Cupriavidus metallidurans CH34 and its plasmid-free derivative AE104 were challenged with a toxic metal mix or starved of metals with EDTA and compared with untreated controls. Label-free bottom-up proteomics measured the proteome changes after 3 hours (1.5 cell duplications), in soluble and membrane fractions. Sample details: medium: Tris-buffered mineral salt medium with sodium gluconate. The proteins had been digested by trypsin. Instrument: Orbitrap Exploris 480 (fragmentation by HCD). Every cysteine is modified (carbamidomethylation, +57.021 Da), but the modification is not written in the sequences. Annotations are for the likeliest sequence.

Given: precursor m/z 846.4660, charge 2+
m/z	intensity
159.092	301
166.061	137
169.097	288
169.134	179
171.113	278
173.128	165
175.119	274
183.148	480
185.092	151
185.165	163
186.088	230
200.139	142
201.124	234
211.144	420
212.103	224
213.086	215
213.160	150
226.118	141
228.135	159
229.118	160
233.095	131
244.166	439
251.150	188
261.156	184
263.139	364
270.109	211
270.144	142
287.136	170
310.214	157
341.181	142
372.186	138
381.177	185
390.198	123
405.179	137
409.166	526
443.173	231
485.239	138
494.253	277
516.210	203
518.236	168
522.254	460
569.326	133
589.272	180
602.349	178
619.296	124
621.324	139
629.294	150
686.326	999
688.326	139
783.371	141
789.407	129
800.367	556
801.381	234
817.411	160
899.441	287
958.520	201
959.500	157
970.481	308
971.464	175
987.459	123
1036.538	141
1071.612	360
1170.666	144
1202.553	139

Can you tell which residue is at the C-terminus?
Lysine, written K.

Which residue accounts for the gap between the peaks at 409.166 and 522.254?
The gap amounts to 113.088; the matching residue is leucine or isoleucine (L/I) at residue mass 113.084.

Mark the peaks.
261.156 y2 +NK; 390.198 y3 +E; 602.349 y5 +LV; 958.520 y8 +EQV; 1071.612 y9 +L; 1170.666 y10 +V; 409.166 b4; 522.254 b5 +L; 621.324 b6 +V; 372.186 y3-H2O; 213.086 a2; 381.177 a4

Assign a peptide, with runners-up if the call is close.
{"(-17.03)-QEAPLVLEQVLVENK": "99%"}

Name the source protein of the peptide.
DUF2059 domain-containing protein (Rmet_0714, Q1LQH6), residues 63 to 77.

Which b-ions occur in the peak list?
b4, b5 and b6.

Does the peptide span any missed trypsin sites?
No, none.

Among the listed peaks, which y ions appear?
y2, y3, y5, y8, y9 and y10.